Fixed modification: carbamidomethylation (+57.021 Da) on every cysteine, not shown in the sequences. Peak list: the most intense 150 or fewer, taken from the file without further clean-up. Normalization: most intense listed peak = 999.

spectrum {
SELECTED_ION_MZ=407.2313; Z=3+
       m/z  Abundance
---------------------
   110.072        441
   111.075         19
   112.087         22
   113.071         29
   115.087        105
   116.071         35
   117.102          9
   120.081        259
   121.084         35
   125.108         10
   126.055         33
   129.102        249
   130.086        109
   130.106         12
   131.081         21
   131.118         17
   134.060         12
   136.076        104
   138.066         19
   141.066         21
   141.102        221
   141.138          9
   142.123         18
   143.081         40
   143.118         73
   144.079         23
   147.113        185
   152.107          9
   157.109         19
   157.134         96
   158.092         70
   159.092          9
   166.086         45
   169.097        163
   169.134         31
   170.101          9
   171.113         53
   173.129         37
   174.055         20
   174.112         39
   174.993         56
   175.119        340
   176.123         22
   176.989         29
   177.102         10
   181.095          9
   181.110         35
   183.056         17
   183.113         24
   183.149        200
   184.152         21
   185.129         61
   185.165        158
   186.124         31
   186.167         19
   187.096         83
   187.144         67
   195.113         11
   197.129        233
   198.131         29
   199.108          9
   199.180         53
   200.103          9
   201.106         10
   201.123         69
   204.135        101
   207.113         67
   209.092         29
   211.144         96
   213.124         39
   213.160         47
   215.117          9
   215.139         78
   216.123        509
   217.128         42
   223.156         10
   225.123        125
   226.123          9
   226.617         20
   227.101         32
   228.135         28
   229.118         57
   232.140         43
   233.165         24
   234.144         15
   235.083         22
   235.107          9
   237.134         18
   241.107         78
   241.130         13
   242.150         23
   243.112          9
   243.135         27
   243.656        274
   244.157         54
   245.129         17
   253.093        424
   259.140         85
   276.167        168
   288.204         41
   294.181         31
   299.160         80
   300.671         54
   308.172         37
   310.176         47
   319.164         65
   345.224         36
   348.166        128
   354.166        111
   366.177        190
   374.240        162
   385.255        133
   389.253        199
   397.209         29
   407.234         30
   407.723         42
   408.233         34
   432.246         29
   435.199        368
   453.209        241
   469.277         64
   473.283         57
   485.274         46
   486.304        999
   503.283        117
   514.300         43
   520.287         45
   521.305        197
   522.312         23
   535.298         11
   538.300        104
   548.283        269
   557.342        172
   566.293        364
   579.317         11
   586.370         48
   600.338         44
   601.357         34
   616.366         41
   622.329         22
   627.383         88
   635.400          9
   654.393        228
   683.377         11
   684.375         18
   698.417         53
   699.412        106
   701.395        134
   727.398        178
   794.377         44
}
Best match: HDISLPAPITR (confident)
Modifications: none | Molecular formula: C54H90N16O16 | Calculated monoisotopic mass: 1218.6721 Da | Mass error: -0.0 ppm | Bonds covered: 9 of 10 | Stretches of unproven order: H1-D2
Fragment assignments: 175.119 -> y1; 276.167 -> y2; 389.253 -> y3; 486.304 -> y4; 243.656 -> y4++; 557.342 -> y5; 654.393 -> y6; 253.093 -> b2; 366.177 -> b3; 453.209 -> b4; 566.293 -> b5; 157.109 -> y1-H2O; 158.092 -> y1-NH3; 259.140 -> y2-NH3; 186.124 -> y3-H2O++; 469.277 -> y4-NH3; 235.083 -> b2-H2O; 348.166 -> b3-H2O; 435.199 -> b4-H2O; 548.283 -> b5-H2O; 538.300 -> a5; 407.234 -> prec+++; 141.102 -> PA-CO internal; 169.097 -> PA internal; 173.129 -> IS-CO internal; 183.113 -> IS-H2O internal; 183.149 -> LP-CO internal; 187.144 -> IT-CO internal; 197.129 -> IT-H2O internal; 201.123 -> IS internal; 211.144 -> LP internal; 215.139 -> IT internal; 229.118 -> DI internal; 110.072 -> imm(H); 112.087 -> imm(R-NH3); 111.075 -> imm(H) M+1; 170.101 -> PA internal M+1; 176.123 -> y1 M+1; 184.152 -> LP-CO internal M+1; 198.131 -> IT-H2O internal M+1; 244.157 -> y4++ M+1

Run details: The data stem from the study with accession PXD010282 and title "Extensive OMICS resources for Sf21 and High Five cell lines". Species in the dataset: Spodoptera frugiperda and Trichoplusia ni. Conditions of this sample: strain: Sf21; material: cells; extract: tryptic peptides, high pH reversed-phase prefractionated; method: MaxQuant Andromeda peak list, HCD FTMS. Digestion protease: trypsin. Fragment m/z values are singly charged equivalents where a charge could be assigned, and as recorded otherwise.